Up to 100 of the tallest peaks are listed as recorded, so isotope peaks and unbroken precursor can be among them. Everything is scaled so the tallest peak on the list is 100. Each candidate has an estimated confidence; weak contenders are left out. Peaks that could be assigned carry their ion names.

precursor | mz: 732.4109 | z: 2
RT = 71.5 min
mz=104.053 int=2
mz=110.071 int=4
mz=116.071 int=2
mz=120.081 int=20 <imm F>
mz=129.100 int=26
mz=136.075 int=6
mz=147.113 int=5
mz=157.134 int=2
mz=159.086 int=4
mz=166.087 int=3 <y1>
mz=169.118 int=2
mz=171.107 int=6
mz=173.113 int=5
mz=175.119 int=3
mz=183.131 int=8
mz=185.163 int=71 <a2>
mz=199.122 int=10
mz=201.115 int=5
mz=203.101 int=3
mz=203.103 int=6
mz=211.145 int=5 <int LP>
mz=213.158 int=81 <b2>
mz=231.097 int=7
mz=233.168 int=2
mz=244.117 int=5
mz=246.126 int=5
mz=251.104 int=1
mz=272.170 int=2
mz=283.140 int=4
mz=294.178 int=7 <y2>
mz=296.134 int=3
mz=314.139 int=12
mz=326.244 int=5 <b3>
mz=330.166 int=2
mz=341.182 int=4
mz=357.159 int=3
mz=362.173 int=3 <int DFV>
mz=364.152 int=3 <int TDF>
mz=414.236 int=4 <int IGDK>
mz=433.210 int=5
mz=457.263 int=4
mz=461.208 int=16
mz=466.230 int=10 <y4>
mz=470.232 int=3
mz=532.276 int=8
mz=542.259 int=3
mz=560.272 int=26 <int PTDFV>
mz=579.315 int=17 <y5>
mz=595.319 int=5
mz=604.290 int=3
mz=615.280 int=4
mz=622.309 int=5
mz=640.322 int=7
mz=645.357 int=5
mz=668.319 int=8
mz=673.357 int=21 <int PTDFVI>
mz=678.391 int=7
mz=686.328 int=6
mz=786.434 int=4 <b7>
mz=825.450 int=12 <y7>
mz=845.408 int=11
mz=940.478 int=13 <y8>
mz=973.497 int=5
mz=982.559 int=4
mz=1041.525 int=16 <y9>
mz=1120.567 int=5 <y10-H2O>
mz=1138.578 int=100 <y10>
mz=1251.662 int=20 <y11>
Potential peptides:
* IVLPTDFVIGDKF [0.99]
Modified residues: none
Calculated mass: 1462.8072 Da
Precursor mass error: +0.1 ppm
Bonds covered: 10 of 12
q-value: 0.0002
Measured neutral mass: 1462.807 Da
Termini: one end was not made by the enzyme
Order not shown by the fragments: I1-V2, G10-D11

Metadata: Enzyme used for proteolysis: trypsin.